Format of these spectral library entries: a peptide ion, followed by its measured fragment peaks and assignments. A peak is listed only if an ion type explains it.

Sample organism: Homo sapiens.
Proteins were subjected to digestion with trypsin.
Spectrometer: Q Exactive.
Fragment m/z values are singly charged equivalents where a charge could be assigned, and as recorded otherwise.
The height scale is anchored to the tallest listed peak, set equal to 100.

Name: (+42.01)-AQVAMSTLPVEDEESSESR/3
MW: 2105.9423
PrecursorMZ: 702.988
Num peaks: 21
101.071 15 Q immonium
114.055 16 b_1
169.133 17 PV-CO internal
197.128 8 PV internal
214.118 5 a_2
228.136 4 QV internal
242.113 70 b_2
262.151 4 y_2
326.171 8 PVE internal
341.181 47 b_3
412.218 49 b_4
543.256 23 b_5
565.257 17 y_5
623.265 13 y_11-H2O++
632.272 39 y_11++
694.303 24 y_6
823.341 13 y_7
938.363 29 y_8
1067.412 26 y_9
1166.480 3 y_10
1263.524 100 y_11
Reliability: 0.99